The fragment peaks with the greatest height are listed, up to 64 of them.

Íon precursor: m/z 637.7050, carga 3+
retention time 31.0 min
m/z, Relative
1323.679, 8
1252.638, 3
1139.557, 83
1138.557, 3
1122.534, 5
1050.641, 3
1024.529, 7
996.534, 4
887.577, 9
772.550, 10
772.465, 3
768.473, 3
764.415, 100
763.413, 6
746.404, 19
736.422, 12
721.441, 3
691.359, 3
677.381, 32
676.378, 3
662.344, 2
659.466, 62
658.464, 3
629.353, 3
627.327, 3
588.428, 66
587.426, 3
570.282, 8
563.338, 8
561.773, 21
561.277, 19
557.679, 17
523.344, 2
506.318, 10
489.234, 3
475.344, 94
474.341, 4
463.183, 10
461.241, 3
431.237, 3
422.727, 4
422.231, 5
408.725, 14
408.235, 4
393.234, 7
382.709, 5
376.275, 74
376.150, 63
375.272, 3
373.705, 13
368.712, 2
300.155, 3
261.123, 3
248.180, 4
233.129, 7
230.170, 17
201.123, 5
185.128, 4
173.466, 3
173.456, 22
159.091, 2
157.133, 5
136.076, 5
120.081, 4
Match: (tmt)-YLGNSPYDIALVK(tmt) [99%]
Mods: a TMT 6/10/11-plex tag on the N-terminus and a TMT 6/10/11-plex tag on K13
Formula: C84[13C]8H145N17[15N]2O24
Precursor error: +0.7 ppm
Matched intensity: 78%
Backbone bonds with an ion: 12 of 12
Taxon: Homo sapiens
Observed mass: 1910.093 Da
Order not fixed by the main ion series: none
Ions assigned: 136.076 is Imm-Y; 157.133 is int. IA-CO; 185.128 is int. IA; 230.170 is whole tag; 233.129 is int. PY-CO; 261.123 is int. PY; 300.155 is int. DIA; 376.150 is int. PYD; 376.275 is y1; 393.234 is b1; 463.183 is int. SPYD; 475.344 is y2; 489.234 is int. PYDI; 506.318 is b2; 563.338 is b3; 588.428 is y3; 659.466 is y4; 677.381 is b4; 736.422 is a5; 746.404 is b5-H2O; 764.415 is b5; 772.550 is y5; 887.577 is y6; 996.534 is a7; 1024.529 is b7; 1050.641 is y7; 1122.534 is b8-NH3; 1139.557 is b8; 1252.638 is b9; 1323.679 is b10

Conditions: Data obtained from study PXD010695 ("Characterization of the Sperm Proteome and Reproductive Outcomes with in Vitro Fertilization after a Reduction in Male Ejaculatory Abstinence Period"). This one is from Homo sapiens. Experimental condition: material: sperm from semen; clinical group: normal. Cleaved with trypsin. The mass spectrometer used was Orbitrap Fusion, with HCD as the fragmentation method.